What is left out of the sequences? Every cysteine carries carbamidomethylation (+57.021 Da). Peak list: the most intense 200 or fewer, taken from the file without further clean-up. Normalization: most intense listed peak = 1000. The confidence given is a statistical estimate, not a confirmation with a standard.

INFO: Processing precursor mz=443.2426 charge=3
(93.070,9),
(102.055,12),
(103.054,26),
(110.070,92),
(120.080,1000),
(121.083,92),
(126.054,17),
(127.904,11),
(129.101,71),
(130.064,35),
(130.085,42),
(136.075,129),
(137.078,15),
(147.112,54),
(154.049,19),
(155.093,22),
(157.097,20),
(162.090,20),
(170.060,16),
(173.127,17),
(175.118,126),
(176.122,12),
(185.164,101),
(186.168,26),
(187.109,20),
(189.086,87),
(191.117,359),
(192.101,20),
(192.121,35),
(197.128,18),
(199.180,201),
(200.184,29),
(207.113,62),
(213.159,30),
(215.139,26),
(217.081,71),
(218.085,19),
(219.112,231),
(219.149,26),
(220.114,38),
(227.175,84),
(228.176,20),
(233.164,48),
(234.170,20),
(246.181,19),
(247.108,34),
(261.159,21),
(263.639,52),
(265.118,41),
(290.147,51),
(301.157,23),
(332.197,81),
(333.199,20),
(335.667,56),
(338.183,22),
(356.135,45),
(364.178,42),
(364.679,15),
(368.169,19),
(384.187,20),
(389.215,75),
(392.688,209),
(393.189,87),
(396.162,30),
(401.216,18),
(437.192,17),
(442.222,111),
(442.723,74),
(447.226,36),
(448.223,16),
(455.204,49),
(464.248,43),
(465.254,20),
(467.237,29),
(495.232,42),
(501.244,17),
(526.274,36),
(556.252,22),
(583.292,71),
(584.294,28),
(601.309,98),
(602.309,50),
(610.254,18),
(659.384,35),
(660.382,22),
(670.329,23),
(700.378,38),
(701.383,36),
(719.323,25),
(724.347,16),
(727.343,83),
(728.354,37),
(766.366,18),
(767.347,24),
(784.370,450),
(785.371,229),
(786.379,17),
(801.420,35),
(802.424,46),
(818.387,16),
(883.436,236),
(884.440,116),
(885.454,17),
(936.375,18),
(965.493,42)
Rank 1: AFLIVGGSGHVDR
Match probability: 0.99
Molecular formula: C59H94N18O17
Precursor mass error: +1.2 ppm
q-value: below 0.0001
Protein: Uncharacterized protein (TGME49_202760, S8F641)
Position in protein: 274-286
Measured neutral mass: 1326.706 Da
Order not shown by the fragments: A1-F2
What each peak is:
m/z 175.118: y1
m/z 290.147: y2
m/z 389.215: y3
m/z 526.274: y4
m/z 263.639: y4^2+
m/z 583.292: y5
m/z 670.329: y6
m/z 335.667: y6^2+
m/z 727.343: y7
m/z 364.178: y7^2+
m/z 784.370: y8
m/z 392.688: y8^2+
m/z 883.436: y9
m/z 219.112: b2
m/z 332.197: b3
m/z 766.366: y8-H2O
m/z 767.347: y8-NH3
m/z 191.117: a2
m/z 129.101: internal VG-CO
m/z 157.097: internal VG
m/z 185.164: internal IV-CO
m/z 199.180: internal LI-CO
m/z 213.159: internal IV
m/z 227.175: internal LI
m/z 233.164: internal FL-CO
m/z 261.159: internal FL
m/z 110.070: imm(H)
m/z 120.080: imm(F)
m/z 121.083: imm(F) M+1
m/z 176.122: y1 M+1
m/z 186.168: internal IV-CO M+1
m/z 192.121: a2 M+1
m/z 200.184: internal LI-CO M+1
m/z 220.114: b2 M+1
m/z 228.176: internal LI M+1
m/z 333.199: b3 M+1
m/z 364.679: y7^2+ M+1
m/z 393.189: y8^2+ M+1
m/z 584.294: y5 M+1
m/z 785.371: y8 M+1
m/z 786.379: y8 M+2
m/z 884.440: y9 M+1

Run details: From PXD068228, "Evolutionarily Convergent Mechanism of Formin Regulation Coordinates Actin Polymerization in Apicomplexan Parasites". Species sampled: Toxoplasma gondii ME49. Conditions of this sample: strain: ME49; extract: in-gel tryptic digest. Cleaved with trypsin. The instrument in this experiment was Orbitrap Eclipse.